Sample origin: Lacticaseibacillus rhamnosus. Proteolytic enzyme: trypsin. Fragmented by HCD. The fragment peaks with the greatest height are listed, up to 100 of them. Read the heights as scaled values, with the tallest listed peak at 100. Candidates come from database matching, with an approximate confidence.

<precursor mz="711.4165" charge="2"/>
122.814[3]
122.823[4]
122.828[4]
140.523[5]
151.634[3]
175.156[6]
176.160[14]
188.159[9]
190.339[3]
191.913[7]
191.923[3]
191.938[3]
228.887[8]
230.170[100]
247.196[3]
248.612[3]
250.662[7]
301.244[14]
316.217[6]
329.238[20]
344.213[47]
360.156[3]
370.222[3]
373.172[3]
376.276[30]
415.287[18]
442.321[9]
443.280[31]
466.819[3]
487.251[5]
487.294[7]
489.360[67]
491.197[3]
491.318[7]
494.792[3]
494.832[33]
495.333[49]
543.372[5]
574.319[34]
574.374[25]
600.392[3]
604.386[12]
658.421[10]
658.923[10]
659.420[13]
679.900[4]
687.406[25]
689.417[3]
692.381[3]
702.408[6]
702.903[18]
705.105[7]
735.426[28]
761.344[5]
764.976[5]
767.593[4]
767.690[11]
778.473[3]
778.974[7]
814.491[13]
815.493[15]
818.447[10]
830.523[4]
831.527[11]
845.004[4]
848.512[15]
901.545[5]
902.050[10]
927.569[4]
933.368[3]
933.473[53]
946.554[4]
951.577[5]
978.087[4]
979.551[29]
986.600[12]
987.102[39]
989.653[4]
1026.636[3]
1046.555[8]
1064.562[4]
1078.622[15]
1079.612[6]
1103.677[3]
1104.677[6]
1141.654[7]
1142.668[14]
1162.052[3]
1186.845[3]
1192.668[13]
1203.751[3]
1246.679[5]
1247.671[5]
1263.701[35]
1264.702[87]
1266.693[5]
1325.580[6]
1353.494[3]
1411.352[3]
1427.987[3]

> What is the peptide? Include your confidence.
1. [TMT6plex]-NVMIMDLK[TMT6plex]: 99%

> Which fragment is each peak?
230.170: intact tag
316.217: a1
344.213: b1
360.156: int IMD
376.276: y1
415.287: a2
443.280: b2
489.360: y2
491.197: int MIMD
574.319: b3
604.386: y3
687.406: b4
702.408: precursor-H2O^2
702.903: precursor-NH3^2
735.426: y4
818.447: b5
848.512: y5
933.473: b6
979.551: y6
1046.555: b7
1078.622: y7

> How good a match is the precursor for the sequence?
Taking 711.4167 as the calculated m/z, the error equals -0.2 ppm.